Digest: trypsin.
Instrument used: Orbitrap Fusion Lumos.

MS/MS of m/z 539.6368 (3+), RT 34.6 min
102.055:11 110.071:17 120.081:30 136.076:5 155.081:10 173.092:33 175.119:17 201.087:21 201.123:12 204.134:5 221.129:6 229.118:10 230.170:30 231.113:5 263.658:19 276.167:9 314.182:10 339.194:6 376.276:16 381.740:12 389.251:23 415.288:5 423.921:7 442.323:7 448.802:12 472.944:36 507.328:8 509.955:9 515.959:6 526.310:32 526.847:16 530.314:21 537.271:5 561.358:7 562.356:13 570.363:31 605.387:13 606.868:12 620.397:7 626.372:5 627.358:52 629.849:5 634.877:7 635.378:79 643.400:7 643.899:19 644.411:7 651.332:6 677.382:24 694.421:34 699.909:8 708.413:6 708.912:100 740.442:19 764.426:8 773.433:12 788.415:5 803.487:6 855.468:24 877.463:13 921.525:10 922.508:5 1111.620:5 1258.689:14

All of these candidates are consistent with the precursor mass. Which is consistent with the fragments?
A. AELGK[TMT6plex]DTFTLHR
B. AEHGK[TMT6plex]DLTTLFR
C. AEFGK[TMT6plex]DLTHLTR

AEFGK[TMT6plex]DLTHLTR, option C.

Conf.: 0.99
Annotated peaks:
  708.91 y10²⁺
  635.38 y9²⁺
  627.36 y5
  472.94 y10³⁺
  173.09 a2
  526.31 y4
  120.08 imm F
  230.17 cleaved tag
  677.38 int FGK[TMT6plex]D
  855.47 y7
  389.25 y3
  201.09 b2
  530.31 int GK[TMT6plex]D
  263.66 y4²⁺
  740.44 y6
  110.07 imm H
  175.12 y1
  562.36 int FGK[TMT6plex]
  877.46 b6
  606.87 y8²⁺
  201.12 int DL-CO
  773.43 y11²⁺
  102.06 imm E
  314.18 y5²⁺
  229.12 int DL
  276.17 y2
  699.91 y10-H2O²⁺
  764.43 y11-H2O²⁺
  643.40 int GK[TMT6plex]DL
  423.92 y9³⁺
  515.96 y11³⁺
  415.29 int GK[TMT6plex]
  626.37 y9-H2O²⁺